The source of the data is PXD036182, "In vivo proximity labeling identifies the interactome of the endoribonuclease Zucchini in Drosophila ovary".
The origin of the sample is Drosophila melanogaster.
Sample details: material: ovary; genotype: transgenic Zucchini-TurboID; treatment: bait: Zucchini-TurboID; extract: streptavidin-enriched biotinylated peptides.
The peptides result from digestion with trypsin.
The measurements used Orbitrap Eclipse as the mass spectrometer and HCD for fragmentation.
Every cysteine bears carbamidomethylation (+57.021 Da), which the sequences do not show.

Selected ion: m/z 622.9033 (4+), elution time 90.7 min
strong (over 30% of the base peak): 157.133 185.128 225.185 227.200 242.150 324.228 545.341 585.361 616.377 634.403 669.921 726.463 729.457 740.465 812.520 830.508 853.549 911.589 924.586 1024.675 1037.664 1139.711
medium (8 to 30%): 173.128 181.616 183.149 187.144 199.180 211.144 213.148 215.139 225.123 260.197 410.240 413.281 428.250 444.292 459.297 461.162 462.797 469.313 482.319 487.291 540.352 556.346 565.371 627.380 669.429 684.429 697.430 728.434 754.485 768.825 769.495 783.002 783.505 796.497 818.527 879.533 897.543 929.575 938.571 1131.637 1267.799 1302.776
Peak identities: 260.197 is y2, 585.361 is y5, 684.429 is y6, 812.520 is y7, 911.589 is y8, 1024.675 is y9, 1267.799 is y12, 634.403 is y12++, 669.921 is y13++, 726.463 is y14++, 783.002 is y15++, 818.527 is y16++, 768.825 is y23+++, 185.128 is b2, 740.465 is b8, 853.549 is b9, 924.586 is b10, 462.797 is b10++, 1037.664 is b11, 157.133 is a2, 242.150 is int(GLA), 783.505 is y15++ isotope
Proposed sequence: ALLSKGLGLAIIAGSVLVKVPQ(deam)VLK
Estimated confidence: 90%
Runners-up: none
Mods: deamidation on Q22; Formula: C117H210N28O30; Explained intensity: 47%; Bonds covered: 13 of 24; From protein: Mannose-P-dolichol utilization defect 1 protein homolog (CG3792, Q9VMW8); Neutral mass: 2487.584 Da